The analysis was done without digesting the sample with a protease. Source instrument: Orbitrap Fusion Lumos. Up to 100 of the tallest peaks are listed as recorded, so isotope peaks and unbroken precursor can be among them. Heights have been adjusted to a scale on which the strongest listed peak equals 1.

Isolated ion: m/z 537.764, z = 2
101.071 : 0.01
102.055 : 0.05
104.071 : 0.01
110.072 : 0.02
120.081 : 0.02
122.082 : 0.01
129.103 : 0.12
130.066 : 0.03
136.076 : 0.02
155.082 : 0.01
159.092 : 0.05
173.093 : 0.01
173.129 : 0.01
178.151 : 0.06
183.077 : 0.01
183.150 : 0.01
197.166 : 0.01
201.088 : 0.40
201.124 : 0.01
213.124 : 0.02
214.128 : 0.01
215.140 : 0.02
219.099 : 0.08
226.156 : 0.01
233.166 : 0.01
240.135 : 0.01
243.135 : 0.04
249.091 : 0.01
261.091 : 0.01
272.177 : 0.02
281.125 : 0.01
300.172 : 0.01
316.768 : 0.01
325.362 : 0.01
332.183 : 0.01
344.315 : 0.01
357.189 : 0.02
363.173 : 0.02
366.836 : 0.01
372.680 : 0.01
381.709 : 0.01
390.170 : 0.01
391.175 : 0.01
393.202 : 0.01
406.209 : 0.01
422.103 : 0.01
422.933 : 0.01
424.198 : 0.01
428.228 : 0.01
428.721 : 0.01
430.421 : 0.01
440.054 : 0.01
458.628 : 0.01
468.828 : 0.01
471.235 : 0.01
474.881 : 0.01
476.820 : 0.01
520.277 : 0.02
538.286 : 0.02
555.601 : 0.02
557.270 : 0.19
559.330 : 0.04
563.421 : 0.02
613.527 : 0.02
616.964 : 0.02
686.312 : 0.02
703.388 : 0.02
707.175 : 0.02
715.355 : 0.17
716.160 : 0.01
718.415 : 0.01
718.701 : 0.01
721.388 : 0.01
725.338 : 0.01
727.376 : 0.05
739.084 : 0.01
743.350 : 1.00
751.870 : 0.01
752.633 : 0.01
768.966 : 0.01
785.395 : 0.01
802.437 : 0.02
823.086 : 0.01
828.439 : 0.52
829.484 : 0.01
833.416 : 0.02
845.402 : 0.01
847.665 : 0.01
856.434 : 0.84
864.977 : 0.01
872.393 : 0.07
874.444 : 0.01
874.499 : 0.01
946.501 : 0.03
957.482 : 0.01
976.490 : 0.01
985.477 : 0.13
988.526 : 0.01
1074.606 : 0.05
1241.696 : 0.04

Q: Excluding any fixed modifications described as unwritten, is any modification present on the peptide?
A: None to report.

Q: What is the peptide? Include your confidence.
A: AERAEWIEA
Confidence: confident

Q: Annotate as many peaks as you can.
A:
ion	m/z
Imm-E	102.055
Imm-W	159.092
a2	173.093
b2-H2O	183.077
b2	201.088
internal IE-CO	215.140
y2	219.099
internal IE	243.135
internal WI-CO	272.177
internal WI	300.172
y3	332.183
b3	357.189
b6-H2O++	363.173
b4	428.228
b7++	428.721
b5	557.270
a6	715.355
b6-H2O	725.338
b6	743.350
a7	828.439
b7	856.434
y7	874.444
a8	957.482
b8	985.477